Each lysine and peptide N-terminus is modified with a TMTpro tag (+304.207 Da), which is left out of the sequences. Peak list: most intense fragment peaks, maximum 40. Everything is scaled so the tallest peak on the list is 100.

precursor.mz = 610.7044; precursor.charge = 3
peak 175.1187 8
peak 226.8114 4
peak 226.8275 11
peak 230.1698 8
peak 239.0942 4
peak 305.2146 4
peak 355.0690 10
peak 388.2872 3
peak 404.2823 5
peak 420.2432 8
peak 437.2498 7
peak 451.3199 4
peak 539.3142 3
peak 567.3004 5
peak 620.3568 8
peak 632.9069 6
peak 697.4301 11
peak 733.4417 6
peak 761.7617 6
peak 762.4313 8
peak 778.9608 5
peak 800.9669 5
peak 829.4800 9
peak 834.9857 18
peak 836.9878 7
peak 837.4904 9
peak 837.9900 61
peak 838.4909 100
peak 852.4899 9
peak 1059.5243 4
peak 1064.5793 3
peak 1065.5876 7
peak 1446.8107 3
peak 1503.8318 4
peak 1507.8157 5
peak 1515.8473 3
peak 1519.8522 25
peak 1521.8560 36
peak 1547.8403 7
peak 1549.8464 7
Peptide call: SVELVKEYVR - 0.90
PTMs: only the fixed ones; Calculated monoisotopic mass: 1829.0908 Da; Share of listed intensity explained: 12%; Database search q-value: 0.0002; Neutral mass: 1829.091 Da
Annotation: b7^2 (697.4301); y1 (175.1187); b3 (620.3568); y3 (437.2498); b4 (733.4417); b6^2 (632.9069); b8^2 (778.9608); cleaved tag (305.2146)

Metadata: Proteolysis was carried out with trypsin. For these measurements the instrument was Orbitrap Fusion Lumos.